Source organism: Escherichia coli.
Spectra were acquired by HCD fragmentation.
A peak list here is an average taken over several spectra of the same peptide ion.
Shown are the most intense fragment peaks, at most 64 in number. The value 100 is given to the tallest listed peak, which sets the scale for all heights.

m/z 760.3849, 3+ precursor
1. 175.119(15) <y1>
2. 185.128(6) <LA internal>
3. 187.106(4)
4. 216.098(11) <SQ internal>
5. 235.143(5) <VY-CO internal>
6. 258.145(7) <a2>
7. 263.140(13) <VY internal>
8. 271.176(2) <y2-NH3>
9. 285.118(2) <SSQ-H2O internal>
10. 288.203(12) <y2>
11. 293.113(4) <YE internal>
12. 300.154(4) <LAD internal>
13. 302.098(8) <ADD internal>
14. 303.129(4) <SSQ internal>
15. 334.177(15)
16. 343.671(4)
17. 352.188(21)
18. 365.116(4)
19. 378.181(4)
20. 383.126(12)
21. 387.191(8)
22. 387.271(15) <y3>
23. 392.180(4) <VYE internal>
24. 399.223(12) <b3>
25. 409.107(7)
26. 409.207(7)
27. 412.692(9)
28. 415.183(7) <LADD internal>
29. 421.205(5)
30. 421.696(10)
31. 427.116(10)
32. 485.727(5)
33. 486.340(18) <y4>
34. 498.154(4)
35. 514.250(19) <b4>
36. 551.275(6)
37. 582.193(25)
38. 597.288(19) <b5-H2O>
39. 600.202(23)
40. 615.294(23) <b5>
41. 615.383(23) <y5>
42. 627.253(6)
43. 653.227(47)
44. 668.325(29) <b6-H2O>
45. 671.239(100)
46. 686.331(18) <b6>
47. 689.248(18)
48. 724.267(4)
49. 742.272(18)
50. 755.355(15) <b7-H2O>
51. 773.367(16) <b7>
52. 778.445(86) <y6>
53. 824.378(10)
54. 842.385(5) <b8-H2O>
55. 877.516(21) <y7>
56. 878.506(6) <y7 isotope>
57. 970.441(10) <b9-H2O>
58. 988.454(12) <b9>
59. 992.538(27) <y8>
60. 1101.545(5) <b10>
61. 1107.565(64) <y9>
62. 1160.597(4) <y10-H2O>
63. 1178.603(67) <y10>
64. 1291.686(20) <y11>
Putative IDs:
- LD[Carbamidomethyl]LDTASSQLADDVYEVVLR (prob. 0.55)
- [Carbamidomethyl]-LDLDTASSQLADDVYEVVLR (prob. 0.40)
These differ only in where the modification sits.
Protein match: Protein-export protein SecB (secB, P0AG86); Residues: 42-61